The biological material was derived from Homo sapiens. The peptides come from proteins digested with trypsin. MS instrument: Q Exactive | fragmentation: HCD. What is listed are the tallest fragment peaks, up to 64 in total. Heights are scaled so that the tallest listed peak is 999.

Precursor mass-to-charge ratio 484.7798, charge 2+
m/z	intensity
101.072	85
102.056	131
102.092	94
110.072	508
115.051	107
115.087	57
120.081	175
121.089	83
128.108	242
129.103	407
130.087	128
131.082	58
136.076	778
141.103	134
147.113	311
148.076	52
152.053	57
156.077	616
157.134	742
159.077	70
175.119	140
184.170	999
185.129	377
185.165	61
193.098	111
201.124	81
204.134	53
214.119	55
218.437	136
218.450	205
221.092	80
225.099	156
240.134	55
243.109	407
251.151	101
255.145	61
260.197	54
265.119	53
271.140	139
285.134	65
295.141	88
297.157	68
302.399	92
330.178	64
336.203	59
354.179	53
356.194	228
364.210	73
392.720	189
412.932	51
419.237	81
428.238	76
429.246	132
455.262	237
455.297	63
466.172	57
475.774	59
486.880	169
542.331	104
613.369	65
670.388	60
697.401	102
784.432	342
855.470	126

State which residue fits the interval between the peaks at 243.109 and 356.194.
For a gap of 113.085, the match is leucine or isoleucine (L/I), with residue mass 113.084.

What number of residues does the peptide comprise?
8 residues in total.

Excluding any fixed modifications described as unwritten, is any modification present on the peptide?
Yes, it has a diglycine remnant of ubiquitin on K4.

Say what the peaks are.
156.077  y1+ +H
243.109  y2+ +S
356.194  y3+ +I
455.262  y4+ +V
697.401  y5+ +K[+114.0429]
784.432  y6+ +S
392.720  y6++
855.470  y7+ +A
428.238  y7++
185.129  b2+ +LA
613.369  b5+ +SK[+114.0429]V
225.099  y2-H2O+
419.237  y7-H2O++
157.134  a2+
475.774  precursor-H2O++
429.246  int(SK[+114.0429]V)
455.297  int(K[+114.0429]VI)
542.331  int(SK[+114.0429]VI)
110.072  imm. H

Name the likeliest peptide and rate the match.
LASK[+114.0429]VISH (confidence 99%)

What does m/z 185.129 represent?
Ion b2+ is the peak at m/z 185.129: the first 2 residues (LA), charge 1+.

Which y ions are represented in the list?
y1, y2, y3, y4, y5, y6 and y7.